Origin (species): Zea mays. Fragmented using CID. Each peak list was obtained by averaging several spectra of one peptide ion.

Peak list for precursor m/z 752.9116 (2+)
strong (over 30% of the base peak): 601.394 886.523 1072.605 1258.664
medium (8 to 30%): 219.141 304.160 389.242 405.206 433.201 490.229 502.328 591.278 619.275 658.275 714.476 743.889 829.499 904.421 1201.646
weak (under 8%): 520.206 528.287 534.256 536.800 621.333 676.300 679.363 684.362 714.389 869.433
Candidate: FVGEWGDIVITLR
Probability correct: 0.99
Calculated monoisotopic mass: 1503.8086 Da
Intensity explained: 93%
Cleavages seen: 10 of 12
Fragment annotation: [(389.242, "y(3) +TLR"), (502.328, "y(4) +I"), (601.394, "y(5) +V"), (714.476, "y(6) +I"), (829.499, "y(7) +D"), (886.523, "y(8) +G"), (1072.605, "y(9) +W"), (536.800, "y(9)^2"), (1201.646, "y(10) +E"), (1258.664, "y(11) +G"), (679.363, "y(12)^2 +V"), (304.160, "b(3) +FVG"), (433.201, "b(4) +E"), (619.275, "b(5) +W"), (676.300, "b(6) +G"), (904.421, "b(8) +DI"), (528.287, "y(9)-17^2"), (621.333, "y(11)-17^2"), (658.275, "b(6)-18"), (219.141, "a(2)"), (405.206, "a(4)"), (591.278, "a(5)"), (743.889, "precursor-18^2")]